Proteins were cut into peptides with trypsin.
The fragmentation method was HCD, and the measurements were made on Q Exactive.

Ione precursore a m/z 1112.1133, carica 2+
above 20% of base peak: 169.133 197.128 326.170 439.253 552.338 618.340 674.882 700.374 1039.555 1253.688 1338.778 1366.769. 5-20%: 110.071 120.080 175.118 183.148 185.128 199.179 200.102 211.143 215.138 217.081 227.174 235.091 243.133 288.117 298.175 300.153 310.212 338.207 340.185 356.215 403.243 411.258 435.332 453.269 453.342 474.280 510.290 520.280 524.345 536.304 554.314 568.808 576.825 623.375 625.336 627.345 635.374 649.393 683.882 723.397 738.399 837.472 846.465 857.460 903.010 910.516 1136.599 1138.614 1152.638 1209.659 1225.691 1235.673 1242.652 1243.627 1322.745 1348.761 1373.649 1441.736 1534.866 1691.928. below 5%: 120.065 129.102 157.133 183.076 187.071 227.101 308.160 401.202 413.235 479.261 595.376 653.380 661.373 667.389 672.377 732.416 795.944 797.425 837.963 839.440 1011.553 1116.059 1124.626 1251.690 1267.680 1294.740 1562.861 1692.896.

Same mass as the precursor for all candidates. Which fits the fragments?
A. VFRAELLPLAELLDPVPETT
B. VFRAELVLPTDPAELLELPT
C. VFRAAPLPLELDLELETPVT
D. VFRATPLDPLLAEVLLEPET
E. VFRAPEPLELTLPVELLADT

Candidate E, VFRAPEPLELTLPVELLADT.

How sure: confident
Peak annotations: 326.170 [internal PVE], 1366.769 [b12+], 439.253 [internal LPVE], 618.340 [b11-H2O++], 1338.778 [a12+], 700.374 [b6+], 1039.555 [b9+], 552.338 [internal PVELL], 674.882 [b12-H2O++], 1253.688 [b11+], 627.345 [b11++], 1152.638 [b10+], 340.185 [internal EPL], 411.258 [internal TLPV], 217.081 [y2-H2O+], 1235.673 [b11-H2O+], 910.516 [b8+], 857.460 [y8+], 288.117 [y3-H2O+], 623.375 [internal PVELLA], 403.243 [b3+], 576.825 [b10++], 1691.928 [b15+], 300.153 [internal LAD], 120.080 [F immonium], 474.280 [b4+], 837.472 [b15-H2O++], 903.010 [b16++], 235.091 [y2+], 846.465 [b15++], 356.215 [internal LEL], 683.882 [b12++], 453.269 [internal PLEL], 338.207 [internal LEL-H2O], 1225.691 [a11+], 1348.761 [b12-H2O+], 310.212 [internal LPV], 554.314 [b5-NH3+], 723.397 [b13-H2O++], 308.160 [internal PVE-H2O], 837.963 [b15-NH3++], 120.065 [y1+], 839.440 [y8-H2O+], 401.202 [y4-H2O+], 672.377 [a6+], 413.235 [internal LLAD], 1011.553 [a9+], 732.416 [b13++], 797.425 [b7+]